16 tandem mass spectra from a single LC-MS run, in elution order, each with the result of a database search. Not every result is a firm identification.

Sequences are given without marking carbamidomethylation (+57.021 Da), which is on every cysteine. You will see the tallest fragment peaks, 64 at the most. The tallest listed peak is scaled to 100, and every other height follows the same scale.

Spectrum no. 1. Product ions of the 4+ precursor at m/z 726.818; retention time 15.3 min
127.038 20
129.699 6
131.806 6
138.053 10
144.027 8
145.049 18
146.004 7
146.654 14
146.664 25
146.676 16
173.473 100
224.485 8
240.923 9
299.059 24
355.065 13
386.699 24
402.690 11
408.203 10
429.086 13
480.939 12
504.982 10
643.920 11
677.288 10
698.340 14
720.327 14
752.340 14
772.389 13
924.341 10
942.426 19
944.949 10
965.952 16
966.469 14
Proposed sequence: none found

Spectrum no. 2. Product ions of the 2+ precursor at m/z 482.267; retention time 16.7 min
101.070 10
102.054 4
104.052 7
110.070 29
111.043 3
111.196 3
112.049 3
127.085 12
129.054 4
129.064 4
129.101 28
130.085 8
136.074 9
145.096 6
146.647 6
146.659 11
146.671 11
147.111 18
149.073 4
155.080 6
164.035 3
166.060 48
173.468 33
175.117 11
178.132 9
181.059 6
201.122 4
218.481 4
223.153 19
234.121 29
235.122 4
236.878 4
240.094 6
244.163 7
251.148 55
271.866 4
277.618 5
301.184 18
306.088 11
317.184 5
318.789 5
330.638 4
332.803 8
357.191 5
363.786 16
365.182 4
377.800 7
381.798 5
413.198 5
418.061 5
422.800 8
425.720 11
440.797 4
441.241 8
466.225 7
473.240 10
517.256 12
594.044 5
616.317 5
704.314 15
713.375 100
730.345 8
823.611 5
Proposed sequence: IHPVSEGPK
Match probability: 95%
Modifications: none; Bonds covered: 6 of 8
Peak assignments:
immonium E 102.054
immonium H 110.070
y1-H2O 129.101
y1-NH3 130.085
y1 147.111
a2 223.153
y2 244.163
b2 251.148
y3 301.184
y7++ 357.191
y4-NH3 413.198
y8++ 425.720
y5 517.256
y7 713.375

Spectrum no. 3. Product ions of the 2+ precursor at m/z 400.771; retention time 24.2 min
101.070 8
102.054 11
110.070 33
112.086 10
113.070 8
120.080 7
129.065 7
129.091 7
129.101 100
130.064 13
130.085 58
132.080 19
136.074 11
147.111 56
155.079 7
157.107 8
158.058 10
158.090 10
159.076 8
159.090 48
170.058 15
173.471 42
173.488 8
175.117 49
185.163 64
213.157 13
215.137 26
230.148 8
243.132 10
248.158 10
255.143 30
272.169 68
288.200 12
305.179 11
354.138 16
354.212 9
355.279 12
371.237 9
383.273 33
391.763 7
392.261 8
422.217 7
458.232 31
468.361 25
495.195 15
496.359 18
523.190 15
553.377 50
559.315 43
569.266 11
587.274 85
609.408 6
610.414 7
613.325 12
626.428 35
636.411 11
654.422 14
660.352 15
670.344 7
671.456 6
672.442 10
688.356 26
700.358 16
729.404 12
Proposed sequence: RIIIGTK
Match probability: 45%
Peak assignments:
immonium R-NH3 112.086
y1-H2O 129.101
y1-NH3 130.085
y1 147.111
y2-H2O 230.148
y2 248.158
y3 305.179
a3 355.279
b3 383.273
p-H2O++ 391.763
a4 468.361
b4 496.359
b5 553.377
a6 626.428
b6-H2O 636.411
b6 654.422

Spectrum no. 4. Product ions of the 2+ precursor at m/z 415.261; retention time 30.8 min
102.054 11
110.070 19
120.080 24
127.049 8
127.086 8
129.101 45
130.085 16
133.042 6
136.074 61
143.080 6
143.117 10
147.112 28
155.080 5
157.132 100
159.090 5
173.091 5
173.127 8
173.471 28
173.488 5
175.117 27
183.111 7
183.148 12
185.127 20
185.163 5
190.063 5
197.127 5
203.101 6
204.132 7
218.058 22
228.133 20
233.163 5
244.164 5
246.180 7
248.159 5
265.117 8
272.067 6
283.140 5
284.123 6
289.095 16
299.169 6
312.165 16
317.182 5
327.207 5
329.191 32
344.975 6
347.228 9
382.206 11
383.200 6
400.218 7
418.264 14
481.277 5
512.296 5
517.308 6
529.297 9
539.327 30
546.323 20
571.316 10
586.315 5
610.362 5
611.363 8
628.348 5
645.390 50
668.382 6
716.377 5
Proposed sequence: AIVQATVK
Match probability: 95%
Modifications: none; Bonds covered: 6 of 7
Peak assignments:
y1-H2O 129.101
y1-NH3 130.085
y1 147.112
a2 157.132
b2 185.127
y2 246.180
internal-VQA 299.169
y3 347.228
internal-VQAT 400.218
y4 418.264
y5-NH3 529.297
y5 546.323
y6 645.390
Looks chimeric with: CGAPLPGR [z=2] - y1 175.117, b2 218.058, b3 289.095, y3 329.191, y5 539.327, y6 610.362

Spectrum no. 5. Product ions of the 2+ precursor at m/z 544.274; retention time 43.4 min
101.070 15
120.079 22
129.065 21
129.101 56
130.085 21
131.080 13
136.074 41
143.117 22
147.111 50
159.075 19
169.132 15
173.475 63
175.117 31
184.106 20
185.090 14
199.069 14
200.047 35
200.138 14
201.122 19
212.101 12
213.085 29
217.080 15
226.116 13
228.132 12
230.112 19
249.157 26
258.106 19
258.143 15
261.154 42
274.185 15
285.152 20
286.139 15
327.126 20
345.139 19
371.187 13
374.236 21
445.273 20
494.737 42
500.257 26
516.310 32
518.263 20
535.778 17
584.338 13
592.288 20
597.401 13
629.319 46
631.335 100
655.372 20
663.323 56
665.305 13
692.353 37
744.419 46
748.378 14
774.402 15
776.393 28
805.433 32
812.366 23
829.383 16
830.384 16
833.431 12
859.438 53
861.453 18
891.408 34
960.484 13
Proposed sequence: VPDFPANEAK
Match probability: 95%
Modifications: none; Bonds covered: 5 of 9
Peak assignments:
immonium F 120.079
y1-H2O 129.101
y1-NH3 130.085
y1 147.111
a2 169.132
y2-H2O 200.138
y2-NH3 201.122
y9++ 494.737
y6 629.319
y7 776.393
y8 891.408

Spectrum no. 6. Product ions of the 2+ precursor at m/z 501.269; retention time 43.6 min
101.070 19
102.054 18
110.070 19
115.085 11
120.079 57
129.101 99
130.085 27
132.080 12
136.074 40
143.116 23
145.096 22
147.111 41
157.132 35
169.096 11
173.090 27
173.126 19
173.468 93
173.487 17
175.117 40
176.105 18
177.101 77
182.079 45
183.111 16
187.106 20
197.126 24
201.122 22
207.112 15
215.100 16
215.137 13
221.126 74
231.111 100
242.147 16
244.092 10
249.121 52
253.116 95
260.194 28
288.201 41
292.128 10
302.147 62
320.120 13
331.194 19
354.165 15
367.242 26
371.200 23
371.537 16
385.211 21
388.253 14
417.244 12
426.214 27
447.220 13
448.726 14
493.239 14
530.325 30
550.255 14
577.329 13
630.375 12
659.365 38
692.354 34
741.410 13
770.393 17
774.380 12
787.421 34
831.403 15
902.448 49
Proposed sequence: VDQELEIR
Match probability: 99%
Modifications: none; Bonds covered: 7 of 7
Peak assignments:
immonium Q 101.070
immonium E 102.054
y1 175.117
a2 187.106
b2 215.100
y2 288.201
y6-H2O++ 385.211
y3 417.244
y4 530.325
y5 659.365
y6-NH3 770.393
y6 787.421
y7 902.448

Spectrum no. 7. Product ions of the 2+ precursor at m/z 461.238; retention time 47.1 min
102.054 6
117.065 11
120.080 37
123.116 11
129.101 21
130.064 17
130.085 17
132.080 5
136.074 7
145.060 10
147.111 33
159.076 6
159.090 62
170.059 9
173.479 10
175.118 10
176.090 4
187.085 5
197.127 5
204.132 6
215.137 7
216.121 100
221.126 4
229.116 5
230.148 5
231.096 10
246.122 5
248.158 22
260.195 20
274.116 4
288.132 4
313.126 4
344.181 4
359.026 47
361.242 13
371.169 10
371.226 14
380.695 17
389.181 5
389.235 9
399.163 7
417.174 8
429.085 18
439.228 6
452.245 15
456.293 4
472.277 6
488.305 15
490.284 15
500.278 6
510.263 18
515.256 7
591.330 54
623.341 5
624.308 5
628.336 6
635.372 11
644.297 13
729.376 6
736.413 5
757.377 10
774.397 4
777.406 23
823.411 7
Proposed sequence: GSWTELTK
Match probability: 95%
Modifications: none; Bonds covered: 6 of 7
Peak assignments:
immonium E 102.054
a2 117.065
y1-H2O 129.101
y1-NH3 130.085
b2 145.060
y1 147.111
immonium W 159.090
y2-H2O 230.148
y2 248.158
b3-H2O 313.126
internal-TEL 344.181
y3 361.242
y6-NH3++ 380.695
internal-WTE-H2O 399.163
internal-WTE 417.174
y4-H2O 472.277
y4 490.284
y5 591.330
y6 777.406
Looks chimeric with: TRLEQEIATYR [z=3] - y1 175.118, y3 439.228, b4 500.278, y4 510.263, b5 628.336, b6 757.377

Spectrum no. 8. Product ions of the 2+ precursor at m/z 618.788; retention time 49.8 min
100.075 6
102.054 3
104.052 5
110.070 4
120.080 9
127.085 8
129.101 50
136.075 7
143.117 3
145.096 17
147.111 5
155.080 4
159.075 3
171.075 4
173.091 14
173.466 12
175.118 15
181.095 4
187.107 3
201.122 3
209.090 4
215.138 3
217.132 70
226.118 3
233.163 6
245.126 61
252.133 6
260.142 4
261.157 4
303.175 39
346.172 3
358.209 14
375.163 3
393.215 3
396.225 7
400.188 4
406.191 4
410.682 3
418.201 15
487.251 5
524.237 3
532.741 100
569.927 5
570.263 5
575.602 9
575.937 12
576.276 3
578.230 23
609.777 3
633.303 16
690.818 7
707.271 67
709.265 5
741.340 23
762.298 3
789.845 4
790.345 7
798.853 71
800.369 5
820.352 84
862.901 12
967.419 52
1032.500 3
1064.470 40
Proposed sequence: MTIADTWDQR
Match probability: 45%
Alternative assignments: LMQVWCDQR selected as M+1 (5%)
More than one sequence is compatible with the scan.
Peak assignments (best match):
immonium M 104.052
y1 175.118
y2 303.175
y3-H2O 400.188
y6++ 410.682
y3 418.201
p-H2O++ 609.777
y6 820.352

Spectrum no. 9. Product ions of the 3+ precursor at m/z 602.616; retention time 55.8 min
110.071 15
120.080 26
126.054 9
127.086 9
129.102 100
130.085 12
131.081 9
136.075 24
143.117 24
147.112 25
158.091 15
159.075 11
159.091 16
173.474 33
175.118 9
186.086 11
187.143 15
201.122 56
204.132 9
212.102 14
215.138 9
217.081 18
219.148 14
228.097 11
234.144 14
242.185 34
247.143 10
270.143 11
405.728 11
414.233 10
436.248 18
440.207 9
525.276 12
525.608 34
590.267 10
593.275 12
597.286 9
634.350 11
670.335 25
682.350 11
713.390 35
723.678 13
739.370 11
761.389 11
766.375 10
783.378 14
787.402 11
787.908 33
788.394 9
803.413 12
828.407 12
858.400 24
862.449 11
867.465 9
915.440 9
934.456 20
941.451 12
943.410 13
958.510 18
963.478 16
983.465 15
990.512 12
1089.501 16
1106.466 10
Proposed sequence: NALSNSLYCPDHMVGK
Match probability: 90%
Modifications: only the fixed ones; Bonds covered: 6 of 15
Peak assignments:
immonium H 110.071
y1-H2O 129.102
y1-NH3 130.085
immonium Y 136.075
y1 147.112
a2 158.091
b2 186.086
y2 204.132
b7-H2O 682.350
y7 783.378
y8 943.410
y9 1106.466

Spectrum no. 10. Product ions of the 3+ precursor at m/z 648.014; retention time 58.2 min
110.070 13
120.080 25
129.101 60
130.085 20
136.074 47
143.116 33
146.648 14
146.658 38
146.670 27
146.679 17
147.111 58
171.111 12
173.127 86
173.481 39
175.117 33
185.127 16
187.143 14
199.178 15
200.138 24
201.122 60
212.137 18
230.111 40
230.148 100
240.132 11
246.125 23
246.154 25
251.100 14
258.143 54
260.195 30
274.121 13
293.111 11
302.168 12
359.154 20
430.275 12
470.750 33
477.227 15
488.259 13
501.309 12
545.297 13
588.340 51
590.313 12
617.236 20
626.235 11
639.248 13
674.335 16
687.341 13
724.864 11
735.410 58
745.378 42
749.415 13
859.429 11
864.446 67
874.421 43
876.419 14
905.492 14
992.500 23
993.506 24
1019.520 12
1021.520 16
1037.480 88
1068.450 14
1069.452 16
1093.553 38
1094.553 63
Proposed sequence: no confident match

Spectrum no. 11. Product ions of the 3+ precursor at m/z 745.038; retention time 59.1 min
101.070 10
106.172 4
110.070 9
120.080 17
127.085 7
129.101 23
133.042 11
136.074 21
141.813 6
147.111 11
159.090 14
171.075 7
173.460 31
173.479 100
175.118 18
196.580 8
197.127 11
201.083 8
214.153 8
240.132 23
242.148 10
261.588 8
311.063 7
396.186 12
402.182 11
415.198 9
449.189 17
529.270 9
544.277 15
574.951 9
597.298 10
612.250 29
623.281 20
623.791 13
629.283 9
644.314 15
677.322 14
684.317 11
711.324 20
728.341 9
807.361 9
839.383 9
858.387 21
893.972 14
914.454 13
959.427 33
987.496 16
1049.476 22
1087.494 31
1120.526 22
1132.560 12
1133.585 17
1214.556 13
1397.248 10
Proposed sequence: not identified

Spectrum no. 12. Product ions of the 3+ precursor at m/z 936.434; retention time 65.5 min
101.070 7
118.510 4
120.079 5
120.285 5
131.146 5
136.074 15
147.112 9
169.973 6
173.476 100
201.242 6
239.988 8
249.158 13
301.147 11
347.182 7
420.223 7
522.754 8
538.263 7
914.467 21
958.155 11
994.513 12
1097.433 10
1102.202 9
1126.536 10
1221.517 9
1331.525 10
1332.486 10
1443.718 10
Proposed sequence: unassigned

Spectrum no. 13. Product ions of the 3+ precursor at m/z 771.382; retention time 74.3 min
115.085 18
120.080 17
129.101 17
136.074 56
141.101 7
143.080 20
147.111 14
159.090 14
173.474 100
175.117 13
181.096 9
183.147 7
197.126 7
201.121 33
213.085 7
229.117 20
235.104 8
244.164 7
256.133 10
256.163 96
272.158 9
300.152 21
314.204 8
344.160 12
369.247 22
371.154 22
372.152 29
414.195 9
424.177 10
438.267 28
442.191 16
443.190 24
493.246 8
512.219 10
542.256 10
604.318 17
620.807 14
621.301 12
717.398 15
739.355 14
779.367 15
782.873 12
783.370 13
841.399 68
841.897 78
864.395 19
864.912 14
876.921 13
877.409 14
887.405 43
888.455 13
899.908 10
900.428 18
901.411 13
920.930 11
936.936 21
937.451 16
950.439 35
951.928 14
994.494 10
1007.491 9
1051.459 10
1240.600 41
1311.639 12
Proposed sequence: DIALTAYSPFGSPGRPSEYQR
Match probability: 90%
Modifications: none; Bonds covered: 9 of 20
Peak assignments:
immonium F 120.080
immonium Y 136.074
y1 175.117
a2 201.121
b2 229.117
a3 272.158
b3 300.152
y13++ 739.355
y6 779.367
y14++ 782.873
y14++ iso1 783.370
y15++ 864.395
y16++ 899.908
y17++ 950.439

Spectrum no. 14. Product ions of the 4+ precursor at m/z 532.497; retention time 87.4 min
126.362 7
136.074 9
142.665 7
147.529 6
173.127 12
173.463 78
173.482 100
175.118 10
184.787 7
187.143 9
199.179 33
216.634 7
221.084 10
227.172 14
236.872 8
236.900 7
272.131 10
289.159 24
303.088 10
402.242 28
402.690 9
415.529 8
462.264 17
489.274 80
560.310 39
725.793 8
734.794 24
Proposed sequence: no confident match

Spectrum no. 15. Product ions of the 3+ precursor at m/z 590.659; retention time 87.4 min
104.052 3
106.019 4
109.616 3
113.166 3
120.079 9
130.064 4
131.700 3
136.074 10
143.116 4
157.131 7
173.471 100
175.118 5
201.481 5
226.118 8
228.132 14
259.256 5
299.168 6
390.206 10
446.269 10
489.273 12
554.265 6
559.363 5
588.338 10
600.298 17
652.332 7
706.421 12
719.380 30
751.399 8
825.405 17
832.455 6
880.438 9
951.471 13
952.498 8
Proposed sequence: no confident match

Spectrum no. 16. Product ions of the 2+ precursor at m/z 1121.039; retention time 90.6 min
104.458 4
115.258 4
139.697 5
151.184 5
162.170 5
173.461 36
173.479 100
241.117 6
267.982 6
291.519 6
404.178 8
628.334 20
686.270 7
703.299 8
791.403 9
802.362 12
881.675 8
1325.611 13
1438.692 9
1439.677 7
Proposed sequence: unknown

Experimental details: The specimen is from Labeo rohita. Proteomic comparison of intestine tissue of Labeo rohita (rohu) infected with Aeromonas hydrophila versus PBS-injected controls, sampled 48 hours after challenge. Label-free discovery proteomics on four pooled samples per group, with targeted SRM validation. Sample conditions: material: intestine tissue; treatment: vehicle (PBS injection); time: 48 hours post infection. Digestion was done with trypsin. Spectra were acquired by HCD fragmentation; the instrument was Orbitrap Fusion.